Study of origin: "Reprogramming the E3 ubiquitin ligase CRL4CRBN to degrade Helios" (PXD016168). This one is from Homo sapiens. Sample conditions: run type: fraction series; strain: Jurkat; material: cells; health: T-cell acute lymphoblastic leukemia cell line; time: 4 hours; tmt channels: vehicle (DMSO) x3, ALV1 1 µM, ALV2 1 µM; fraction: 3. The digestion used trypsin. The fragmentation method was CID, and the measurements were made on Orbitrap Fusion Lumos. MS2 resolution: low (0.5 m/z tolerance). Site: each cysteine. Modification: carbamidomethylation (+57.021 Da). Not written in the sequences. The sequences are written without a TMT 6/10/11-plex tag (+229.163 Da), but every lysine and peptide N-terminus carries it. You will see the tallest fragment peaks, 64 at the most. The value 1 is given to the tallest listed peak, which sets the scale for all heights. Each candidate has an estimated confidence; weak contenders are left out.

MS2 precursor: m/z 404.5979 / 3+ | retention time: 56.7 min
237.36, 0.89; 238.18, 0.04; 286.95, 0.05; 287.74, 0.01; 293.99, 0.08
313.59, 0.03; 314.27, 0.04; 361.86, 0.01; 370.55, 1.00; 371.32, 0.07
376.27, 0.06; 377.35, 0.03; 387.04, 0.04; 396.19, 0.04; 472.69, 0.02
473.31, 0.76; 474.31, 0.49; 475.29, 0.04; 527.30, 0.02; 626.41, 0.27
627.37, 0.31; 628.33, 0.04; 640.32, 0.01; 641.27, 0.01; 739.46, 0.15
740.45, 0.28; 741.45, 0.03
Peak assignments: 376.27 y1+ | 473.31 y2+ | 237.36 y2++ | 527.30 b3+ | 626.41 b4+ | 313.59 b4++ | 739.46 b5+ | 370.55 b5++
Peptide call: APEVLPK
Assignment confidence: 0.35
Other contenders: ELGPLPK (0.25); ELGLPPK (0.10)